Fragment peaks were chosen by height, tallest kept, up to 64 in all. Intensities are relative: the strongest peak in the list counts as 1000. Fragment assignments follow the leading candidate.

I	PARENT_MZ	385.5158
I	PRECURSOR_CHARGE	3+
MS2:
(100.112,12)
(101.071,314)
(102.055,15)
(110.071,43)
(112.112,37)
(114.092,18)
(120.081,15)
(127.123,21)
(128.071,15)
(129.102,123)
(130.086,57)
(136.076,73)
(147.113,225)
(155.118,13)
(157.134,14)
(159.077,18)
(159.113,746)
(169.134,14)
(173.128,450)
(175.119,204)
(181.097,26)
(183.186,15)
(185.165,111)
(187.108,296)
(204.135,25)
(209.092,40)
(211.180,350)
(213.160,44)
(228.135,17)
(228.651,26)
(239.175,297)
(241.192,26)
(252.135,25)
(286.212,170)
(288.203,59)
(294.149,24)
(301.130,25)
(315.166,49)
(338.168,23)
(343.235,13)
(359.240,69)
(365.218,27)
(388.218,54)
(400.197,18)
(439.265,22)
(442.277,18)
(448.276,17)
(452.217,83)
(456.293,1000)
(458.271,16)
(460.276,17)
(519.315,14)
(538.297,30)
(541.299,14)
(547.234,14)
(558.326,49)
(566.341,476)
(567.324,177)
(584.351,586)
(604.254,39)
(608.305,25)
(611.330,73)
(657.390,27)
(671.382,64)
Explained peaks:
ion	m/z
y1 +K	147.113
y2 +M(+15.99)	294.149
y4 +SA	452.217
y6 +GV	608.305
b2 +YH	301.130
b3 +V	400.197
b4 +M(+15.99)	547.234
b5 +G	604.254
y1-H2O	129.102
y1-NH3	130.086
y4-CH4SO	388.218
imm. H	110.071
imm. Y	136.076
ID: YHVM(+15.99)GVSAM(+15.99)K
Certainty: probable
Mods: oxidation on M4 and oxidation on M9
Elemental formula: C49H79N13O15S2
Share of listed intensity explained: 11%
Cleavages seen: 7 of 9
Residues whose order the peaks leave open: Y1-H2, S7-A8

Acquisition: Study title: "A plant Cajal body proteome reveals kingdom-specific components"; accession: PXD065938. Sample species: Nicotiana benthamiana. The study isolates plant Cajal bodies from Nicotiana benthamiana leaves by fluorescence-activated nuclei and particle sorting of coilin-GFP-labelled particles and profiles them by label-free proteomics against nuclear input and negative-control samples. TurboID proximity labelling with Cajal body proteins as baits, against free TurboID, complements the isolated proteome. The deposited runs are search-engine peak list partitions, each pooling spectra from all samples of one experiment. The sample: material: leaf nuclear fractions and isolated Cajal bodies; extract: fluorescence-activated sorted nuclei and particles, crosslink reversed; method: label-free, Orbitrap Exploris 480, top20 HCD; pooled peak list. Digestion protease: trypsin. Fragment m/z values are singly charged equivalents where a charge could be assigned, and as recorded otherwise.